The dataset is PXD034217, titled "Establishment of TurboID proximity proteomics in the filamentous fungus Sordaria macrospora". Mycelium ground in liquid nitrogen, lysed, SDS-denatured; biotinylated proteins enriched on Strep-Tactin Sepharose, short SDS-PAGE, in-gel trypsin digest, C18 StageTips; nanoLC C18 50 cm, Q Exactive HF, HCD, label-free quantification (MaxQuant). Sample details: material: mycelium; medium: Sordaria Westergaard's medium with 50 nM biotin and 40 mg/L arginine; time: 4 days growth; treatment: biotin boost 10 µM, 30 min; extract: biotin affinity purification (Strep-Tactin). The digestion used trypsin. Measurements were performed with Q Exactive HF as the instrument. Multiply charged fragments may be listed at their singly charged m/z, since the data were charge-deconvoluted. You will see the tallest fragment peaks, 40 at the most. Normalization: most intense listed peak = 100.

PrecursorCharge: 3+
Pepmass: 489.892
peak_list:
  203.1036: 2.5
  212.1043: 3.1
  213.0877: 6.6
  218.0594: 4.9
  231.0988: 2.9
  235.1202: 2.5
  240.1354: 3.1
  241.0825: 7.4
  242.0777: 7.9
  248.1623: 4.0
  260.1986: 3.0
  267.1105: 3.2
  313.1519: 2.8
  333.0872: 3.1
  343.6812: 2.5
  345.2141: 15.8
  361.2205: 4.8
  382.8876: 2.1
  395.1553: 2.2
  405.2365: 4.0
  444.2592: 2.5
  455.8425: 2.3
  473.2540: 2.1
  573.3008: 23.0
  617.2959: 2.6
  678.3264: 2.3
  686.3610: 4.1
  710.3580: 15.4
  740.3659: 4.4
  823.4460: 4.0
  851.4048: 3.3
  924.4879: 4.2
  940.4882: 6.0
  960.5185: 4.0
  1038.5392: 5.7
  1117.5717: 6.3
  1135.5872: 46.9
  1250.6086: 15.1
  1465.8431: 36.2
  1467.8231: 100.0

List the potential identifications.
1. GC[Carbamidomethyl]DPNTLHPDSVR: 99%

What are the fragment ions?
b2	218.0594
int PNT	313.1519
b3	333.0872
y3	361.2205
y5	573.3008
y11-NH3^2	617.2959
y6	710.3580
y7	823.4460
y8	924.4879
y9	1038.5392
y10-H2O	1117.5717
y10	1135.5872
y11	1250.6086

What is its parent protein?
Ankyrin repeat protein (SMACR_04900, A0A8S8ZRJ0), residues 898 to 910.

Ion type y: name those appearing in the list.
y3, y5, y6, y7, y8, y9, y10 and y11.

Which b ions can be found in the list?
b2 and b3.